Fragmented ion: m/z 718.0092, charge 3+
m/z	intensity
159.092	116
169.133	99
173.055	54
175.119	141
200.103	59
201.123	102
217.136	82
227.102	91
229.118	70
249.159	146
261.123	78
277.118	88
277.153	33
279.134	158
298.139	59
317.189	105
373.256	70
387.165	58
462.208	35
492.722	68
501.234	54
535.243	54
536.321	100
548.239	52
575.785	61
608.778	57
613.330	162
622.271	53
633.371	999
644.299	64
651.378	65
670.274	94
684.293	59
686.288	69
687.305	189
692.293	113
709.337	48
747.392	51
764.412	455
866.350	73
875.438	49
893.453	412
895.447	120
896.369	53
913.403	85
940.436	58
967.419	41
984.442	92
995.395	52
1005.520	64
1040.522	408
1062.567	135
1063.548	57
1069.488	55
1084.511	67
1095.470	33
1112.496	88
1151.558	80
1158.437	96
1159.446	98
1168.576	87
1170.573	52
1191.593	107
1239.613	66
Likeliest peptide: (+43.01)-EKDRDPEAQFEMPYVVR (prob. 0.65) / EK(+43.01)DRDPEAQFEMPYVVR (prob. 0.20)
The site of the modification is ambiguous.
Source protein: Protein arginine N-methyltransferase 5 (Prmt5, A6KGU5)
Residues: 489-505
Organism: Rattus norvegicus
Measured neutral mass: 2151.006 Da
Fragment assignments under the best match:
mz,ion
175.119,y1
373.256,y3
536.321,y4
633.371,y5
317.189,y5^2+
764.412,y6
893.453,y7
1040.522,y8
1168.576,y9
1239.613,y10
173.055,b1
687.305,b5
913.403,b7
984.442,b8
492.722,b8^2+
1112.496,b9
747.392,y6-17
875.438,y7-18
1151.558,y9-17
575.785,y9-18^2+
670.274,b5-17
896.369,b7-17
967.419,b8-17
1095.470,b9-17
548.239,b9-17^2+
686.288,b11-17^2+
200.103,int AQ
227.102,int PE
261.123,int PY
277.118,int FE
298.139,int PEA
387.165,int DRD

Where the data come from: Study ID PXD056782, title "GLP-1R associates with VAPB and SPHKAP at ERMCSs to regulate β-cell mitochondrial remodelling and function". Sampled organism(s): Rattus norvegicus. The protease used was trypsin. How were the spectra acquired? On Q Exactive, using HCD.